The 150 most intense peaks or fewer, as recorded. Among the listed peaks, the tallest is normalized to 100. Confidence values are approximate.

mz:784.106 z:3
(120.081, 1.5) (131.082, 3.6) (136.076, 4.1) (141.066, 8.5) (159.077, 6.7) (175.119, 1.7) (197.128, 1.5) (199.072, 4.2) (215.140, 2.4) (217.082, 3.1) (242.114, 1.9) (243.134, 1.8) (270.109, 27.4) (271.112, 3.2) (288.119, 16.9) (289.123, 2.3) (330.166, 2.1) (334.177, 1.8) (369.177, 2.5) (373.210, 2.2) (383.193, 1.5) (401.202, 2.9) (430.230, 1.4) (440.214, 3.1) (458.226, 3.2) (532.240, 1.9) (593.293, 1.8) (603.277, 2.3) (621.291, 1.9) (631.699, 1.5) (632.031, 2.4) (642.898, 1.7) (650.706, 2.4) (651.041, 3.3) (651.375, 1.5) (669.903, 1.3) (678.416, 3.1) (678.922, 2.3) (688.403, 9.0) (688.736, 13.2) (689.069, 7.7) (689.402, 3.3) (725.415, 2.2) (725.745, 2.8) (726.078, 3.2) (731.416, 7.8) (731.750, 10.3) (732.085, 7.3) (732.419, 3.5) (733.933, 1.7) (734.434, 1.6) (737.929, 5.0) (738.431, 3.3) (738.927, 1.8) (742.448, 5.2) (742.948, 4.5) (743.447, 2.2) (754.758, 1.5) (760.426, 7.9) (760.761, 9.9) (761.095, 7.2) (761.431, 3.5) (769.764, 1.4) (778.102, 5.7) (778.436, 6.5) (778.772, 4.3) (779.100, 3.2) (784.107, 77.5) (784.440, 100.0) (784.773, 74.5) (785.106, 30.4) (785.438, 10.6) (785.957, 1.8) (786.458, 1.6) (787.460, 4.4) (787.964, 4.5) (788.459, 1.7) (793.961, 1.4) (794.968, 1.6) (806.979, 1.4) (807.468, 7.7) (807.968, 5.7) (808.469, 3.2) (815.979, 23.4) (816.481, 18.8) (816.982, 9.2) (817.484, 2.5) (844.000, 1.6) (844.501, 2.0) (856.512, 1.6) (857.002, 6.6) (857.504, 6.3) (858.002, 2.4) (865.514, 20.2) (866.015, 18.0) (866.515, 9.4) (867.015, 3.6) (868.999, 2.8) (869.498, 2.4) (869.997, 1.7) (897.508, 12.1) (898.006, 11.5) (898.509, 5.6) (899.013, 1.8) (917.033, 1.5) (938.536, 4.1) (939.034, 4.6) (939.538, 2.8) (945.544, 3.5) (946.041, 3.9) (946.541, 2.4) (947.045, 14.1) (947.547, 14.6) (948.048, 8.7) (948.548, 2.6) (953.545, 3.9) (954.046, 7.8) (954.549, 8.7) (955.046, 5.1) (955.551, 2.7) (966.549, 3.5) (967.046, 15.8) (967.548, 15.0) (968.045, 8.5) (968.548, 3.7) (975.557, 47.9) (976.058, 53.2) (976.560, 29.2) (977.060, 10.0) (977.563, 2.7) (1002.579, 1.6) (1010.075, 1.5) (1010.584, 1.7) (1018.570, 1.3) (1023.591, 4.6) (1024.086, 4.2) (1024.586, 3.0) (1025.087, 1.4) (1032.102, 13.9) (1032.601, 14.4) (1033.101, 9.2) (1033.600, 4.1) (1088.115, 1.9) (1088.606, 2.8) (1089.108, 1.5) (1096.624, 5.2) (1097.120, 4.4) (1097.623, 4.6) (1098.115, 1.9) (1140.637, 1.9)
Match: ASELGYVFQAITLTRQRLAGR (confidence 0.99)
Explained intensity: 86%
Protein: Uroporphyrinogen decarboxylase (UROD, P06132)
Protein positions: 128-148
Species: Homo sapiens
Measured neutral mass: 2349.296 Da
Peaks accounted for: imm. F at 120.081 | a2 at 131.082 | imm. Y at 136.076 | b2-H2O at 141.066 | b2 at 159.077 | y1 at 175.119 | internal IT-H2O at 197.128 | internal SE-H2O at 199.072 | internal IT at 215.140 | internal SE at 217.082 | internal EL at 243.134 | b3-H2O at 270.109 | b3-H2O isotope at 271.112 | b3 at 288.119 | b3 isotope at 289.123 | internal SEL at 330.166 | internal LGY at 334.177 | a4 at 373.210 | b4-H2O at 383.193 | b4 at 401.202 | a5 at 430.230 | b5-H2O at 440.214 | b5 at 458.226 | a6 at 593.293 | b6-H2O at 603.277 | b6 at 621.291 | y11^2 at 642.898 | y12-NH3^2 at 669.903 | y12^2 at 678.416 | y12^2 isotope at 678.922 | y18^3 at 688.403 | y18^3 isotope at 688.736 | y18^3 2nd isotope at 689.069 | y18^3 3rd isotope at 689.402 | y19^3 at 731.416 | y19^3 isotope at 731.750 | y19^3 2nd isotope at 732.085 | y19^3 3rd isotope at 732.419 | y13-NH3^2 at 733.933 | y13-NH3^2 isotope at 734.434 | y13^2 at 742.448 | y13^2 isotope at 742.948 | y13^2 2nd isotope at 743.447 | y20^3 at 760.426 | y20^3 isotope at 760.761 | y20^3 2nd isotope at 761.095 | y20^3 3rd isotope at 761.431 | parent-H2O^3 at 778.102 | parent-H2O^3 isotope at 778.436 | parent-H2O^3 2nd isotope at 778.772 | parent-H2O^3 3rd isotope at 779.100 | parent^3 at 784.107 | parent^3 isotope at 784.440 | parent^3 2nd isotope at 784.773 | parent^3 3rd isotope at 785.106 | y14-H2O^2 at 806.979 | y14-NH3^2 at 807.468 | y14-NH3^2 isotope at 807.968 | y14-NH3^2 2nd isotope at 808.469 | y14^2 at 815.979 | y14^2 isotope at 816.481 | y14^2 2nd isotope at 816.982 | y14^2 3rd isotope at 817.484 | y15-NH3^2 at 857.002 | y15-NH3^2 isotope at 857.504 | y15-NH3^2 2nd isotope at 858.002 | y15^2 at 865.514 | y15^2 isotope at 866.015 | y15^2 2nd isotope at 866.515 | y15^2 3rd isotope at 867.015 | y16-NH3^2 at 938.536 | y16-NH3^2 isotope at 939.034 | y16-NH3^2 2nd isotope at 939.538 | y16^2 at 947.045 | y16^2 isotope at 947.547 | y16^2 2nd isotope at 948.048 | y16^2 3rd isotope at 948.548 | y17-H2O^2 at 966.549 | y17-NH3^2 at 967.046 | y17-NH3^2 isotope at 967.548 | y17-NH3^2 2nd isotope at 968.045 | y17-NH3^2 3rd isotope at 968.548 | y17^2 at 975.557 | y17^2 isotope at 976.058 | y17^2 2nd isotope at 976.560 | y17^2 3rd isotope at 977.060 | y18-NH3^2 at 1023.591 | y18-NH3^2 isotope at 1024.086 | y18-NH3^2 2nd isotope at 1024.586 | y18-NH3^2 3rd isotope at 1025.087 | y18^2 at 1032.102 | y18^2 isotope at 1032.601 | y18^2 2nd isotope at 1033.101 | y18^2 3rd isotope at 1033.600 | y19-NH3^2 at 1088.115 | y19^2 at 1096.624 | y19^2 isotope at 1097.120 | y19^2 2nd isotope at 1097.623

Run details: The sample originates from Homo sapiens. Fragmentation: HCD.